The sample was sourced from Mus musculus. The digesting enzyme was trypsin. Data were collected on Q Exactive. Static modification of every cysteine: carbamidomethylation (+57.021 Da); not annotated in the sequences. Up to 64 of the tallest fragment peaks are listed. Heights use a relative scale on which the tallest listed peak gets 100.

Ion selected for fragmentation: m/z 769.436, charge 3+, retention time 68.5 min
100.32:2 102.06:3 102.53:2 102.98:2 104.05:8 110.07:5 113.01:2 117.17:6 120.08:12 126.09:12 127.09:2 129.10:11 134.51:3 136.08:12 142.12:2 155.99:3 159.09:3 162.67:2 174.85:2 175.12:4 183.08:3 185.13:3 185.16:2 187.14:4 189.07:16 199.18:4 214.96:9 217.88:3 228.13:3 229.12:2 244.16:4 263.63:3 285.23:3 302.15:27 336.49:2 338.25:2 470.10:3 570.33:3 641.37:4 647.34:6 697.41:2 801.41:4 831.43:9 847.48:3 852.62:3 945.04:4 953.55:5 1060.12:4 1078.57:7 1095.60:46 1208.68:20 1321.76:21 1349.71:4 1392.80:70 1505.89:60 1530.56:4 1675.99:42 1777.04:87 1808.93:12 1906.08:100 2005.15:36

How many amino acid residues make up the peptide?
Peptide length = 22 residues.

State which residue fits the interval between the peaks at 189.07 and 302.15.
The spacing of 113.08 matches leucine or isoleucine (L/I), whose residue mass is 113.08.

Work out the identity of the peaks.
175.12,y1
1095.60,y11
1208.68,y12
1321.76,y13
1392.80,y14
1505.89,y15
1675.99,y16
1777.04,y17
1906.08,y18
953.55,y18²⁺
2005.15,y19
189.07,b2
302.15,b3
801.41,b7
1078.57,y11-NH3
945.04,y18-NH3²⁺
185.13,internal LA
229.12,internal VE
102.06,imm. E
104.05,imm. M
126.09,imm. K(ac)-NH3

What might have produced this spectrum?
MGLVETK[+42.0106]LAIIPGGGGTQRLPR
ID confidence: very high, 99%

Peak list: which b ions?
b2, b3 and b7.

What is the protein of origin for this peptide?
Methylglutaconyl-CoA hydratase, mitochondrial (Auh, Q9JLZ3), residues 180 to 201.

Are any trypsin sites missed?
Missed sites: 1, after R19.

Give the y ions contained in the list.
y1, y11, y12, y13, y14, y15, y16, y17, y18 and y19.